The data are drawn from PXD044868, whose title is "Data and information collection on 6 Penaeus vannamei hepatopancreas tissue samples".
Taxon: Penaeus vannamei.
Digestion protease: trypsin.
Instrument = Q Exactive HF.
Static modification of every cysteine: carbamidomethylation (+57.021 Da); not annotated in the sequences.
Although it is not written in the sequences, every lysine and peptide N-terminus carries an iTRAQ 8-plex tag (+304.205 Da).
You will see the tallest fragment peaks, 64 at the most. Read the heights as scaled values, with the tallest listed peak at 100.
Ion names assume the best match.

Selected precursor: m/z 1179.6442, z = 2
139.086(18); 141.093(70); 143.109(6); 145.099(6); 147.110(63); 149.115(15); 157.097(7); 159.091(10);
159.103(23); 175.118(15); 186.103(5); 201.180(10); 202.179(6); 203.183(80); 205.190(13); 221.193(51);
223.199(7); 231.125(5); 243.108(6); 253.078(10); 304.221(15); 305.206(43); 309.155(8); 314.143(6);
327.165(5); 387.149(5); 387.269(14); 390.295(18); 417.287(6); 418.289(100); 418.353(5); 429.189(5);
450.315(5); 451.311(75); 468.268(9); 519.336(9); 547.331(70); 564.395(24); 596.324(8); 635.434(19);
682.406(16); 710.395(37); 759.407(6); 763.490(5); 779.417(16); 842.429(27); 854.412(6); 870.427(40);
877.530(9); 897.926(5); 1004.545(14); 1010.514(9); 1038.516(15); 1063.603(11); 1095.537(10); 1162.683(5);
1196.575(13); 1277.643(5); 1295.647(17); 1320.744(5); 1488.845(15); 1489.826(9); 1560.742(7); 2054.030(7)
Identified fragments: 451.311 is y1 +K; 564.395 is y2 +I; 635.434 is y3 +A; 763.490 is y4 +Q; 877.530 is y5 +N; 1063.603 is y6 +W; 1162.683 is y7 +V; 1320.744 is y9 +GT; 1488.845 is y11 +PA; 418.289 is b1 +L; 547.331 is b2 +E; 710.395 is b3 +Y; 870.427 is b4 +C; 1038.516 is b6 +PA; 1095.537 is b7 +G; 1196.575 is b8 +T; 1295.647 is b9 +V; 1277.643 is b9-H2O; 390.295 is a1; 519.336 is a2; 682.406 is a3; 842.429 is a4; 1010.514 is a6; 243.108 is int(NQ); 314.143 is int(NQA); 327.165 is int(PAGT); 159.091 is W immonium
Proposed peptide: LEYCPAGTVWNQAIK (confident)
Modifications: only the fixed ones
Theoretical neutral mass: 2357.2663 Da
Share of listed intensity explained: 49%
Bonds covered: 13 of 14
Neutral mass: 2357.274 Da
Residues whose order the peaks leave open: P5-A6